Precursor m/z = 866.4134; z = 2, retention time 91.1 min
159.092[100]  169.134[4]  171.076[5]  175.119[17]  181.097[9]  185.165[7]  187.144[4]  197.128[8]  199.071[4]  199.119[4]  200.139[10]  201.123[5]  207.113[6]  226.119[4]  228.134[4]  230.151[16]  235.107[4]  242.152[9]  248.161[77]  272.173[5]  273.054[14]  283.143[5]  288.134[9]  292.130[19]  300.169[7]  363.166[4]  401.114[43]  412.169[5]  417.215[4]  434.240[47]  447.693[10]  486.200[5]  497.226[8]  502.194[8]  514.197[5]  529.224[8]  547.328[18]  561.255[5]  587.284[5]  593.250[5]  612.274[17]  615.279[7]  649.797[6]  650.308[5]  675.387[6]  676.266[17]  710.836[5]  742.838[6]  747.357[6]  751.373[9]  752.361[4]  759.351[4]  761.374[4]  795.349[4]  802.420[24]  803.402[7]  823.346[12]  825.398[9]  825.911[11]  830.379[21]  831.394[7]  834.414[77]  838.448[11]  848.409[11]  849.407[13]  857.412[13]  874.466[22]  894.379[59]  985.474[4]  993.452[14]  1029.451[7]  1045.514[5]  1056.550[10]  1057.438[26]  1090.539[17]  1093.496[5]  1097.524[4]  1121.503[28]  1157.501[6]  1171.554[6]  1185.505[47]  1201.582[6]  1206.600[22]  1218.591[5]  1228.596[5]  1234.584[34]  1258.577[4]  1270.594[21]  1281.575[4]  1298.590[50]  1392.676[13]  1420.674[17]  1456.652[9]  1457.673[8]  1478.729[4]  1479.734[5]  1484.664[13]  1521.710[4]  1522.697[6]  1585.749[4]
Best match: (+42.01)-RNTM(+15.99)DFAYQLWTK
Certainty: likely
Alternative assignments: nothing close
Precursor neutral mass: 1730.812 Da
Fragment assignments: imm. W 159.092; b1 199.119; AY-CO internal 207.113; y2-H2O 230.151; AY internal 235.107; QL internal 242.152; y2 248.161; WT internal 288.134; YQ internal 292.130; LW internal 300.169; AYQ internal 363.166; b6++ 412.169; y3-NH3 417.215; y3 434.240; b7++ 447.693; b8++ 529.224; y4 547.328; b4 561.255; b9++ 593.250; b5-CH4SO 612.274; b10++ 649.797; y5 675.387; b5 676.266; b11++ 742.838; a6 795.349; b6 823.346; b7-CH4SO 830.379; p-CH4SO++ 834.414; y6 838.448; p-H2O++ 857.412; b7 894.379; a8 1029.451; y8 1056.550; b8 1057.438; b9-CH4SO 1121.503; a9 1157.501; b9 1185.505; b10-CH4SO 1234.584; a10 1270.594; b10-NH3 1281.575; b10 1298.590; b11-CH4SO 1420.674; b11 1484.664; b12-CH4SO 1521.710

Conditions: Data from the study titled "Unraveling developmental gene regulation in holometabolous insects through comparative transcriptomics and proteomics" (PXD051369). Sample organism: Bombyx mori. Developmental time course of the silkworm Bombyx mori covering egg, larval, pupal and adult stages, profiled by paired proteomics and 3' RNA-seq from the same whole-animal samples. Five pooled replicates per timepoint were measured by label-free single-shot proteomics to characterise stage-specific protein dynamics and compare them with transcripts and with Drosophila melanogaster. Experimental condition: material: whole animal; time: egg, freshly laid (white); stage: egg. The protein sample was treated with trypsin for digestion. Precursors were fragmented using HCD; instrument: Orbitrap Exploris 480.